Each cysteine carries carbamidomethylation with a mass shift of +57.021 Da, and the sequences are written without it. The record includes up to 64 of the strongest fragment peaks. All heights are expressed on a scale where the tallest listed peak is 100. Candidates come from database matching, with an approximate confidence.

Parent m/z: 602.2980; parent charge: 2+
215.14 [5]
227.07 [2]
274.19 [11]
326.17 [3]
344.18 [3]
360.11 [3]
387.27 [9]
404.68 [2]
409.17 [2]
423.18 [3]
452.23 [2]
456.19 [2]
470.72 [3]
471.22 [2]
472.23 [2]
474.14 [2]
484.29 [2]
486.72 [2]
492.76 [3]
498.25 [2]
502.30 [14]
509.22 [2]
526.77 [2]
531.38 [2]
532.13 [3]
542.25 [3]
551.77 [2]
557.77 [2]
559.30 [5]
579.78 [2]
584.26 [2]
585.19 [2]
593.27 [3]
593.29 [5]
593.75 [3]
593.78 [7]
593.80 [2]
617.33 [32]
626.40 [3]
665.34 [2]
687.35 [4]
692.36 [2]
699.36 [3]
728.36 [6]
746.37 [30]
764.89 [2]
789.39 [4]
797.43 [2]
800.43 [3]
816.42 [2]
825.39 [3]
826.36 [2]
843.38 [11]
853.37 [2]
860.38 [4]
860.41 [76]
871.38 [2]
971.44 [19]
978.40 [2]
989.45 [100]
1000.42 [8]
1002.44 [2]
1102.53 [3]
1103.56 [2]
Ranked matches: {"TLEQDDVEVR": "99%"}
Modified residues: none
Molecular formula: C49H82N14O21
Calculated mass: 1202.5779 Da
Error: +2.9 ppm
Matched intensity: 65%
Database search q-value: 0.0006
Precursor neutral mass: 1202.581 Da
Matched peaks:
215.14 [5] [b2]
227.07 [2] [none]
274.19 [11] [y2]
326.17 [3] [b3-18]
344.18 [3] [b3]
360.11 [3] [none]
387.27 [9] [none]
404.68 [2] [none]
409.17 [2] [none]
423.18 [3] [none]
452.23 [2] [none]
456.19 [2] [none]
470.72 [3] [none]
471.22 [2] [none]
472.23 [2] [none]
474.14 [2] [none]
484.29 [2] [y4-18]
486.72 [2] [y8-17^2+]
492.76 [3] [none]
498.25 [2] [none]
502.30 [14] [y4]
509.22 [2] [none]
526.77 [2] [none]
531.38 [2] [none]
532.13 [3] [none]
542.25 [3] [none]
551.77 [2] [y9^2+]
557.77 [2] [none]
559.30 [5] [none]
579.78 [2] [none]
584.26 [2] [none]
585.19 [2] [none]
593.27 [3] [none]
593.29 [5] [precursor-18^2+]
593.75 [3] [none]
593.78 [7] [precursor-17^2+]
593.80 [2] [none]
617.33 [32] [y5]
626.40 [3] [none]
665.34 [2] [none]
687.35 [4] [none]
692.36 [2] [none]
699.36 [3] [none]
728.36 [6] [none]
746.37 [30] [none]
764.89 [2] [none]
789.39 [4] [none]
797.43 [2] [none]
800.43 [3] [none]
816.42 [2] [none]
825.39 [3] [none]
826.36 [2] [none]
843.38 [11] [y7-17]
853.37 [2] [none]
860.38 [4] [none]
860.41 [76] [y7]
871.38 [2] [none]
971.44 [19] [y8-18]
978.40 [2] [none]
989.45 [100] [y8]
1000.42 [8] [none]
1002.44 [2] [none]
1102.53 [3] [y9]
1103.56 [2] [none]

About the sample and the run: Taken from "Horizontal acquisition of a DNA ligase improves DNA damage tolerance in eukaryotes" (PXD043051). This sample is of Adineta vaga origin. Sample conditions: material: whole animal soluble protein extract. Proteins were proteolysed with trypsin. Run on timsTOF Pro.